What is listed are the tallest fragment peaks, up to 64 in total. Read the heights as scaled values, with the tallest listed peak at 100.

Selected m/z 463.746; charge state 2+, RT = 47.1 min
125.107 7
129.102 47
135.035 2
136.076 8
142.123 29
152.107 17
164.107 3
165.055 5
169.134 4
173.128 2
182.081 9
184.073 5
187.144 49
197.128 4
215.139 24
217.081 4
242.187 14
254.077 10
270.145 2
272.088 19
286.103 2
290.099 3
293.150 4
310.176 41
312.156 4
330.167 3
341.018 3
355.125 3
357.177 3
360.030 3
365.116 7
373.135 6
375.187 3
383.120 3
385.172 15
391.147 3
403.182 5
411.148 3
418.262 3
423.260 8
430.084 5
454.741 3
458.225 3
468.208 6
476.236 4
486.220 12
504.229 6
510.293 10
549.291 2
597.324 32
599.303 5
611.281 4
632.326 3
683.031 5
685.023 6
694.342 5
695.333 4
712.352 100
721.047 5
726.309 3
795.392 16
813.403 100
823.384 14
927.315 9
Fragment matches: 136.08 imm(Y), 182.08 y1+, 187.14 a2+, 197.13 b2-H2O+, 215.14 b2+, 217.08 int. TD, 242.19 int. LK, 272.09 int. DSS-H2O, 290.10 int. DSS, 293.15 y2-NH3+, 310.18 y2+, 312.16 b3-H2O+, 330.17 b3+, 391.15 int. TDSS, 403.18 int. DSSL, 423.26 y3+, 454.74 p-H2O++, 476.24 a5+, 486.22 b5-H2O+, 504.23 b5+, 510.29 y4+, 597.32 y5+, 599.30 b6-H2O+, 694.34 y6-H2O+, 712.35 y6+, 795.39 y7-H2O+, 813.40 y7+
Top candidate: LTDSSLKY
Chance of being right: 99%
Modifications: none
Chemical formula: C41H67N9O15
Monoisotopic mass: 925.4757 Da
Intensity explained: 66%
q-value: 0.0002
Organism: Homo sapiens
Measured neutral mass: 925.477 Da

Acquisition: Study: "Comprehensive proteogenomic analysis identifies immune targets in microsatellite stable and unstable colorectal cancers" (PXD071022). Taxon: Homo sapiens. Conditions of this sample: material: primary tumor tissue (rectum); clinical group: rectum adenocarcinoma; extract: HLA class I peptides (W6/32 immunoprecipitation). Protease digestion: not performed. What were the spectra measured on? Orbitrap Ascend.